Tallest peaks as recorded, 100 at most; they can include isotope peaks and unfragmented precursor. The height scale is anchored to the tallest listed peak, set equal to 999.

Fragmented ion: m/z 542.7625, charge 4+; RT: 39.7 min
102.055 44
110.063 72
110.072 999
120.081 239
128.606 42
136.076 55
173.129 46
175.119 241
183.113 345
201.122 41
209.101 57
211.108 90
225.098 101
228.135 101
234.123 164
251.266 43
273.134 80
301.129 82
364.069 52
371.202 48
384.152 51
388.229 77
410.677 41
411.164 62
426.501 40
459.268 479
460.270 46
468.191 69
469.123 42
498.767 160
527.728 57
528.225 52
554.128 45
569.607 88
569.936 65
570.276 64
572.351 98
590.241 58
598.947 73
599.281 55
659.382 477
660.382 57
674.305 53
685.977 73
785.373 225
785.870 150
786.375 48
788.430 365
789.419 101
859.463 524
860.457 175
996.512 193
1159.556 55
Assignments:
175.12 → y1 +R
388.23 → y3 +NV
459.27 → y4 +A
572.35 → y5 +I
659.38 → y6 +S
788.43 → y7 +E
859.46 → y8 +A
996.51 → y9 +H
498.77 → y9²⁺
785.37 → y14²⁺
569.61 → y15³⁺ +H
228.14 → b2 +LN
371.20 → y3-NH3
211.11 → b2-NH3
173.13 → internal-SI-CO
183.11 → internal-SI-H2O
201.12 → internal-SI
225.10 → internal-SH
273.13 → internal-YH-CO
301.13 → internal-YH
411.16 → internal-GSHE
102.06 → imm. E
110.07 → imm. H
120.08 → imm. F
136.08 → imm. Y
460.27 → y4 13C
569.94 → y15³⁺ 13C
570.28 → y15³⁺ 13C2
660.38 → y6 13C
785.87 → y14²⁺ 13C
786.38 → y14²⁺ 13C2
Possible peptides:
#1 LNFSHGSHEYHAESIANVR: 0.99
Molecular formula: C94H138N30O30 | Theoretical neutral mass: 2167.0195 Da | Error: +0.6 ppm | Intensity explained: 79% | Backbone bonds with an ion: 11 of 18 | Protein: Pyruvate kinase PKLR (PKLR, P30613) | Organism: Homo sapiens | Observed mass: 2167.021 Da | Order not shown by the fragments: L1-N2, F3-S4, G6-Y10, N17-V18

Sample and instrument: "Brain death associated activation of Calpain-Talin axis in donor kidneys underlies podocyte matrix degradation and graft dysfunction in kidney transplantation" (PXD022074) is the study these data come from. Sampled organism(s): Homo sapiens. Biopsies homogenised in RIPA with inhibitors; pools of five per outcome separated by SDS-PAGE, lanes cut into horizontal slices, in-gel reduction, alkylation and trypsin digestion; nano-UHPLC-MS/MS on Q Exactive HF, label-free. Conditions of this sample: run type: fraction series; material: kidney cortex biopsy, pooled; fraction: gel slice 12. Cleaved with trypsin. Run on Q Exactive HF.